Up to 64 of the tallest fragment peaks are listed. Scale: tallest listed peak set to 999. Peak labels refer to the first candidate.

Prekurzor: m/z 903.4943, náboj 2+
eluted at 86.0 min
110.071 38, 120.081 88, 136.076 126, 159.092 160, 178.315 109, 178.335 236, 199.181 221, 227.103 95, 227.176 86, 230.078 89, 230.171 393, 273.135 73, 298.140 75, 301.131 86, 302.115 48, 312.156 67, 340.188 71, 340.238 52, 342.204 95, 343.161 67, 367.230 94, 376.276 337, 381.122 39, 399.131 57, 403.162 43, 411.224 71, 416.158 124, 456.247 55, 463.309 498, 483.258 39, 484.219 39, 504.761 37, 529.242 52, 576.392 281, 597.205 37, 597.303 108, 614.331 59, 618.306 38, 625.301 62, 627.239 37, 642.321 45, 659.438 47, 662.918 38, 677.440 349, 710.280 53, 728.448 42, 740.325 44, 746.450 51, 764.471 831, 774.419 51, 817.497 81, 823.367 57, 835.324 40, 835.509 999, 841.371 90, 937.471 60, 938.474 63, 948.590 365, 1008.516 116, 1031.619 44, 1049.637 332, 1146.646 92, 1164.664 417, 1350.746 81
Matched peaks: 376.276 (y1+), 463.309 (y2+), 576.392 (y3+), 677.440 (y4+), 764.471 (y5+), 835.509 (y6+), 948.590 (y7+), 1049.637 (y8+), 1164.664 (y9+), 1350.746 (y10+), 227.176 (b2+), 342.204 (b3+), 456.247 (b4+), 642.321 (b5+), 659.438 (y4-H2O+), 817.497 (y6-H2O+), 1031.619 (y8-H2O+), 1146.646 (y9-H2O+), 625.301 (b5-NH3+), 740.325 (b6-NH3+), 841.371 (b7-NH3+), 199.181 (a2+), 614.331 (a5+), 230.078 (internal-DN), 273.135 (internal-NW-CO), 301.131 (internal-NW), 302.115 (internal-WD), 343.161 (internal-LDN), 403.162 (internal-WDT), 416.158 (internal-DNW), 529.242 (internal-LDNW), 159.092 (immonium W), 230.171 (cleaved tag)
Candidate sequences:
1. LLDNWDTLASTLSK[TMT6plex] - 99%
Modifications: a TMT 6/10/11-plex tag on K14 | Elemental formula: C78[13C]4H133N18[15N]O26 | Explained intensity: 76% | Cleavages seen: 12 of 13 | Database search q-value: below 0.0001 | Order not shown by the fragments: none

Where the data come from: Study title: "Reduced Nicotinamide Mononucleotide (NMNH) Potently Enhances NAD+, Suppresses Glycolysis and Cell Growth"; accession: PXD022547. Material from Homo sapiens was analysed. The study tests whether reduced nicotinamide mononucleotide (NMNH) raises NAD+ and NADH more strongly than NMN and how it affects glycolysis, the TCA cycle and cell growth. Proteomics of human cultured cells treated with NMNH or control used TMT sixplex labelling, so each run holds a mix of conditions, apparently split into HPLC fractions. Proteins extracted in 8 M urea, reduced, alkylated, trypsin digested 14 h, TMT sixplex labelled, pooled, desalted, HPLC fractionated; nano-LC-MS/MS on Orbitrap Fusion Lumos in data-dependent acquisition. Conditions of this sample: material: cultured cells. Protease for the digest: trypsin. Tandem mass spectra were obtained on Orbitrap Fusion Lumos by means of HCD fragmentation.